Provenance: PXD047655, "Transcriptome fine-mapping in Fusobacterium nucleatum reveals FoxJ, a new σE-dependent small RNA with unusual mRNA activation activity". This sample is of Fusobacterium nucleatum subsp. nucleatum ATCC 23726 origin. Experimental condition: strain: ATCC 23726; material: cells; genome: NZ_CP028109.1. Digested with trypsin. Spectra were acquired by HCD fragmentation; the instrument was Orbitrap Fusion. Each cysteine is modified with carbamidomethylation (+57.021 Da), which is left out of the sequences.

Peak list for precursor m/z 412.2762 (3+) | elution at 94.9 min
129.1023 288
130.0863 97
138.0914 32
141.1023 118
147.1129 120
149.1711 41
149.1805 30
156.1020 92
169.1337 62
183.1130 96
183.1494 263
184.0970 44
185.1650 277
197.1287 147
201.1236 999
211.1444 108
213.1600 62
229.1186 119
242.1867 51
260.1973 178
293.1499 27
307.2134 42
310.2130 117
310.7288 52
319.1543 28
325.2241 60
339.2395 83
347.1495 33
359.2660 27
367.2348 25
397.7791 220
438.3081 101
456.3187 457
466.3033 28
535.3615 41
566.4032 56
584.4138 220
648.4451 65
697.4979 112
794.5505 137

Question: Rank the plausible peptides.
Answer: DLVLPIKPVLK
Confidence: 0.99

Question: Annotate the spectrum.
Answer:
a2: 201.1236
y4: 456.3187
y1-H2O: 129.1023
internal-LV-CO: 185.1650
internal-LP-CO: 183.1494
y5: 584.4138
y7++: 397.7791
y2: 260.1973
internal-PV: 197.1287
y7: 794.5505
y1: 147.1129
b2: 229.1186
internal-VLP: 310.2130
y6: 697.4979
internal-LP: 211.1444
y4-H2O: 438.3081
y1-NH3: 130.0863
internal-PIK: 339.2395
internal-PIKPVL: 648.4451
internal-PV-CO: 169.1337
internal-LV: 213.1600
internal-KPV: 325.2241
y2-H2O: 242.1867
internal-PIKPV: 535.3615
y3: 359.2660

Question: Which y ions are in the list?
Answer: y1, y2, y3, y4, y5, y6 and y7.